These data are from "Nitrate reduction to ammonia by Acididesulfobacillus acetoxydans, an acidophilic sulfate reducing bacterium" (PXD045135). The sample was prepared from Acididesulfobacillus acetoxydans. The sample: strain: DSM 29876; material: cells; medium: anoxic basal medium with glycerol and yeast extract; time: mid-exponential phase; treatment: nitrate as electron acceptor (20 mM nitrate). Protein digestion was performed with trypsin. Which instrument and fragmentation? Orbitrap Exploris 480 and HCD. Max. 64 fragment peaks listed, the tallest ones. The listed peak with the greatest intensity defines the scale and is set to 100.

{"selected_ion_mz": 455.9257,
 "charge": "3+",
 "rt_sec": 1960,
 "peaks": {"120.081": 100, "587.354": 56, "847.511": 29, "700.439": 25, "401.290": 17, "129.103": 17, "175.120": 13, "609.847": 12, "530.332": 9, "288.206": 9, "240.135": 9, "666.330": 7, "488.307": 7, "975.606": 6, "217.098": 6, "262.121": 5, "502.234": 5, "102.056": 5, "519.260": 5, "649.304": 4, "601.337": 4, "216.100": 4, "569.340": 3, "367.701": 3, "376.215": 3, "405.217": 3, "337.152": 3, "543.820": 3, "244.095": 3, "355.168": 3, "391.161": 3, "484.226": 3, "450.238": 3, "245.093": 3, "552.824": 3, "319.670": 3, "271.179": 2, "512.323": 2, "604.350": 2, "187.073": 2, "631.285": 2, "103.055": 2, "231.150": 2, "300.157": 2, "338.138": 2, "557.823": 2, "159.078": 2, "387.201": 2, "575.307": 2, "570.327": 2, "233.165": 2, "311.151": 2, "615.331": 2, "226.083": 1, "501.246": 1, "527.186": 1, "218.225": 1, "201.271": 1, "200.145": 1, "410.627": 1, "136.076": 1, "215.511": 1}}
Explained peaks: y(1) = 175.12, y(2) = 288.21, y(3) = 401.29, y(4) = 530.33, y(5) = 587.35, y(6) = 700.44, y(7) = 847.51, y(8) = 975.61, y(8)²⁺ = 488.31, y(9)²⁺ = 552.82, y(10)²⁺ = 609.85, b(2) = 262.12, b(3) = 391.16, b(4) = 519.26, b(5) = 666.33, y(2)-NH3 = 271.18, y(4)-H2O = 512.32, y(5)-H2O = 569.34, y(5)-NH3 = 570.33, y(9)-H2O²⁺ = 543.82, y(10)-NH3²⁺ = 601.34, b(2)-NH3 = 245.09, b(4)-H2O = 501.25, b(4)-NH3 = 502.23, b(5)-NH3 = 649.30, int(GE-CO) = 159.08, int(GE) = 187.07, int(NE-CO) = 216.10, int(NE-H2O) = 226.08, int(NE) = 244.10, int(LGE) = 300.16, int(EKF) = 405.22, E immonium = 102.06, F immonium = 120.08
Proposed peptide: FNEKFLGELLR (99%)
Modifications: none; Calculated mass: 1364.7452 Da; Cleavages seen: 10 of 10; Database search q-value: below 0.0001; Source protein: Helix_turn_helix multiple antibiotic resistance protein (DEACI_2495, A0A8S0XBZ9); Position in protein: 130-140; Stretches of unproven order: none